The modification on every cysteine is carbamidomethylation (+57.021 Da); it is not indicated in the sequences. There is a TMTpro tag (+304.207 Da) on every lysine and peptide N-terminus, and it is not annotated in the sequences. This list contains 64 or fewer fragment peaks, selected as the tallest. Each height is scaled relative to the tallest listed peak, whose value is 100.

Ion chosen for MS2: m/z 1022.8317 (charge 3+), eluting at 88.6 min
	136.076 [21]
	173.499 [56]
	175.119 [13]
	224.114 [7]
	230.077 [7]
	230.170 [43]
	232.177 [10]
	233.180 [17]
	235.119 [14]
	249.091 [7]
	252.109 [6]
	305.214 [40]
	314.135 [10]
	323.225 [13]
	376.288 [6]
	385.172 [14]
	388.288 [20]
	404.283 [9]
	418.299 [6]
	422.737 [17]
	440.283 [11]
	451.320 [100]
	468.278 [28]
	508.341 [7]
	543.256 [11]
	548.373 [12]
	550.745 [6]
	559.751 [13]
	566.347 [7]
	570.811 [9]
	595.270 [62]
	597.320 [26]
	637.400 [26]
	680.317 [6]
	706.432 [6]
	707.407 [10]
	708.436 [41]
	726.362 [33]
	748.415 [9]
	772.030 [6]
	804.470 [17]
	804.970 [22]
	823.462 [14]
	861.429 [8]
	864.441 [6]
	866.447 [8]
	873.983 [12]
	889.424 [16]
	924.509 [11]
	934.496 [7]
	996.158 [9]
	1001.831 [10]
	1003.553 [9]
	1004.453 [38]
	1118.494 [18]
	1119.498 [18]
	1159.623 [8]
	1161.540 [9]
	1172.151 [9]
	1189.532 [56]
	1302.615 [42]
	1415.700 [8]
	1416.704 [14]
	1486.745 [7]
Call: YEEYDNAIITMM(ox)NHPTDAWK
Match confidence: toss-up
Close rivals: YEEYDNAIITM(ox)MNHPTDAWK, toss-up
Protein match: Clathrin heavy chain 1 (Cltc, P11442); Protein positions: 1368-1387; Measured neutral mass: 3065.473 Da
Matched peaks (best match):
ion	m/z
y1	451.320
b7	1189.532
b8	1302.615
y3	708.436
tag ion	305.214
b5	1004.453
b3	726.362
b1	468.278
y2	637.400
b2	597.320
immonium Y	136.076
b6 13C	1119.498
b6	1118.494
b4	889.424
int(HP)	235.119
int(PTDA)	385.172
y4	823.462
y5	924.509
a1	440.283
int(PTD)	314.135
y7-H2O++	570.811
y6-H2O	1003.553
a7	1161.540
a4	861.429
b9	1415.700
int(NH-CO)	224.114
int(DN)	230.077
y10-CH4SO	1486.745
int(NH)	252.109

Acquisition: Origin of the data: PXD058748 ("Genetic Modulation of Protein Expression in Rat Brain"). Sample organism: Rattus norvegicus. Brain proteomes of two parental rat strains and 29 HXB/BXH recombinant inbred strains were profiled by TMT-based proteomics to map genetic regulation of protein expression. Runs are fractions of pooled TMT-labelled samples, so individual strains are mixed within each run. Sample details: material: whole brain. Peptides were generated by digestion with trypsin. Spectra from Orbitrap Fusion, fragmentation method HCD.